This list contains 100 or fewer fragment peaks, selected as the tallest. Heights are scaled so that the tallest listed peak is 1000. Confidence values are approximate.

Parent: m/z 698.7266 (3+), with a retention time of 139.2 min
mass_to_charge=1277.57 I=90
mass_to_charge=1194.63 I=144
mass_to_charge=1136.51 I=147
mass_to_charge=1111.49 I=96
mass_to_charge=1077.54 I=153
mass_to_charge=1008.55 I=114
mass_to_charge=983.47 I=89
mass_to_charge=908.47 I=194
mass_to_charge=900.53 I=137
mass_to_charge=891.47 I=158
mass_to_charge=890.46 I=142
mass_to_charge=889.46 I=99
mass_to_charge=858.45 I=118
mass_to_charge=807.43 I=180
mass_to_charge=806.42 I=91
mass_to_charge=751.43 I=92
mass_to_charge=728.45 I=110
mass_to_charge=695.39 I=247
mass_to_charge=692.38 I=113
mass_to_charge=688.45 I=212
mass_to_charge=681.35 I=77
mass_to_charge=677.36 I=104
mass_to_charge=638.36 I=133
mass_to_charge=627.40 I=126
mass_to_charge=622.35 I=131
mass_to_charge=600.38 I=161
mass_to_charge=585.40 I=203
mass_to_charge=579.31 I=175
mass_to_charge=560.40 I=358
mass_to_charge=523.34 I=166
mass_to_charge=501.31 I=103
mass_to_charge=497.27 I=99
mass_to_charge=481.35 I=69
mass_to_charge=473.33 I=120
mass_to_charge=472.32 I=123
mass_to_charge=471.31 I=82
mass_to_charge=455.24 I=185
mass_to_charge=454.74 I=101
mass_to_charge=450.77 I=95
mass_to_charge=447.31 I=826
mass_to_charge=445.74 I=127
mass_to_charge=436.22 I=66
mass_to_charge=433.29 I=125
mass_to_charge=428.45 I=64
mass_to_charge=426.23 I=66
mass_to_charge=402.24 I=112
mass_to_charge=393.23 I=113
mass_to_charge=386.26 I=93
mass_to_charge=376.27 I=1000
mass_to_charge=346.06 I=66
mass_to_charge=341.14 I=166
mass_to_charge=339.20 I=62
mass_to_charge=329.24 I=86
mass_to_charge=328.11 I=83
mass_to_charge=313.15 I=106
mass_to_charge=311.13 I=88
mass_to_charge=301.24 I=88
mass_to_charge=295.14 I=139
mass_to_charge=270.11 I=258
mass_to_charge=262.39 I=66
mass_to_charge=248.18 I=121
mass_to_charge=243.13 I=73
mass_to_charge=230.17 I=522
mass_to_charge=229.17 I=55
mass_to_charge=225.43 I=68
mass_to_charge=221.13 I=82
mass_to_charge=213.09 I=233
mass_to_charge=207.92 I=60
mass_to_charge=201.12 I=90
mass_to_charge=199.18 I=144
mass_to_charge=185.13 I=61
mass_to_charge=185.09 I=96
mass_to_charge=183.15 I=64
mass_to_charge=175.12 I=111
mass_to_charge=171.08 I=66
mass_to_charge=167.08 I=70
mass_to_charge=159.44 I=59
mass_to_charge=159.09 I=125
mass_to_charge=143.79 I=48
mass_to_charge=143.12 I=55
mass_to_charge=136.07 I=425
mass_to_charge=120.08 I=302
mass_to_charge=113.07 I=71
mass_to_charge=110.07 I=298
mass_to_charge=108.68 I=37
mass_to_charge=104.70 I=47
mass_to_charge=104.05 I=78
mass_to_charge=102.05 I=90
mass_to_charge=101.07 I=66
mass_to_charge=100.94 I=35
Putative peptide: LLGPDAAINLTDPDGALAK[TMT6plex]
Posterior probability: 90%
Modifications: a TMT 6/10/11-plex tag on K19 | Mass error: +0.4 ppm | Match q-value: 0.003 | Neutral mass: 2093.158 Da
Assigned peaks: 199.18 a2 | 230.17 cleaved tag | 270.11 int GPD | 328.11 int DPD | 341.14 int GPDA | 376.27 y1 | 402.24 y6^2+ | 447.31 y2 | 450.77 y7^2+ | 560.40 y3 | 638.36 b7 | 688.45 y5 | 751.43 b8 | 900.53 y7 | 1194.63 b12

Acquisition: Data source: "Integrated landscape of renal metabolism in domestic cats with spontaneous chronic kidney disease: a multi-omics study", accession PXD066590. The specimen is from Felis catus. Sample details: material: kidney cortex. Peptides were produced with trypsin as the protease. The measurements were made on Orbitrap Fusion Lumos.